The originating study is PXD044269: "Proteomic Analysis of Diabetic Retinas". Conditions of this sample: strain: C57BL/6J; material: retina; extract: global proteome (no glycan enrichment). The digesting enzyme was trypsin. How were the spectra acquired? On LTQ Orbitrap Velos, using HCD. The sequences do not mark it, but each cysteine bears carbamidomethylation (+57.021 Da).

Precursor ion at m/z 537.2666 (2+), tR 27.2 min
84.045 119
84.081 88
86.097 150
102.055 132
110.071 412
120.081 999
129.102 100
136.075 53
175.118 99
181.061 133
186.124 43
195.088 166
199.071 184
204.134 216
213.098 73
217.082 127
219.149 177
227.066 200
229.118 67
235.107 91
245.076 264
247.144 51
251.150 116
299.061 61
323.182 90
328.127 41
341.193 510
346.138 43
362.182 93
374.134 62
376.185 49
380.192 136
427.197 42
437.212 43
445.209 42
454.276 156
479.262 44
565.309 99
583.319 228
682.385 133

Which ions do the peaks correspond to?
imm. E-H2O = 84.045, imm. K-NH3 = 84.081, imm. L/I = 86.097, a1+ = 102.055, imm. H = 110.071, imm. F = 120.081, y1-H2O+ = 129.102, y2-H2O+ = 186.124, int HG = 195.088, y2+ = 204.134, a2+ = 217.082, int FV-CO = 219.149, b2-H2O+ = 227.066, int VE = 229.118, b2+ = 245.076, int FV = 247.144, int IH = 251.150, y3-H2O+ = 323.182, y3+ = 341.193, int EIH-H2O = 362.182, b3-H2O+ = 374.134, int FVE = 376.185, int EIH = 380.192, int EIHG = 437.212, y4+ = 454.276, int VEIH = 479.262, y5-H2O+ = 565.309, y5+ = 583.319, y6+ = 682.385

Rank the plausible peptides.
EDFVEIHGK
Confidence: very strong

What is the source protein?
Alpha-crystallin A chain (Cryaa, P24622), residues 114 to 122.

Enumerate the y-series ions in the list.
y2, y3, y4, y5 and y6.

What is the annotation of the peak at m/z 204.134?
mz=204.134; ion=y2+; description=the last 2 residues (GK), charge 1+